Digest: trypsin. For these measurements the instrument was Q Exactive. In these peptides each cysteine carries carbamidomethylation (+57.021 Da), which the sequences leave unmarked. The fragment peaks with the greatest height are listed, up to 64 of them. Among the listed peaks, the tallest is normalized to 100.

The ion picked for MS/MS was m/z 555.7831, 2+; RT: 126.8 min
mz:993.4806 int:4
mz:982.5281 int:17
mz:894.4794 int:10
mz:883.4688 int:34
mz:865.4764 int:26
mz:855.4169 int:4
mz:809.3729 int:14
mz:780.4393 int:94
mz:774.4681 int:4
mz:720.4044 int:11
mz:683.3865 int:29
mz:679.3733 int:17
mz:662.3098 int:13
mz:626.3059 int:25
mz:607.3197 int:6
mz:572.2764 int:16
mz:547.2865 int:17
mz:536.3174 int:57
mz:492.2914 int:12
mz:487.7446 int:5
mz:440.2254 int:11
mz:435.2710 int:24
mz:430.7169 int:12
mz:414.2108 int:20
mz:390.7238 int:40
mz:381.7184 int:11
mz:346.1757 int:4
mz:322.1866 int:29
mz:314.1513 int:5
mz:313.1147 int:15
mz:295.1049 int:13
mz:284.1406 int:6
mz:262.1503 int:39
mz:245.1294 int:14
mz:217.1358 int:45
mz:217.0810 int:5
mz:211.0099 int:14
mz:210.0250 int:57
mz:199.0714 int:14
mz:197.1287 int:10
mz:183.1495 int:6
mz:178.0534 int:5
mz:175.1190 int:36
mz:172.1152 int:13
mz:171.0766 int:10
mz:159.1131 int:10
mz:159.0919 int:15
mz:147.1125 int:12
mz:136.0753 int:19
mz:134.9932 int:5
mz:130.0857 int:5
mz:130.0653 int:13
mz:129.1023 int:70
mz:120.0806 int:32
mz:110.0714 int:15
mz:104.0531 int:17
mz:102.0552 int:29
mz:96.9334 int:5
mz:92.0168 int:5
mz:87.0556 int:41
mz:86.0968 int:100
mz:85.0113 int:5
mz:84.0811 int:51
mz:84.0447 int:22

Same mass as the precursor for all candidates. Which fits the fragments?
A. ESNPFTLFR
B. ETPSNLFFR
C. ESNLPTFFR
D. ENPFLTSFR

The answer is A, ESNPFTLFR.

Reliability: 99%
Peak assignments: imm E-H2O = 84.0447, imm L/I = 86.0968, imm N = 87.0556, a1 = 102.0552, imm F = 120.0806, y1 = 175.1190, b2-H2O = 199.0714, b2 = 217.0810, b3-H2O = 313.1147, y2 = 322.1866, internal PFT = 346.1757, y6-H2O^2+ = 381.7184, y6^2+ = 390.7238, y3 = 435.2710, y4 = 536.3174, y5 = 683.3865, y6 = 780.4393, y7 = 894.4794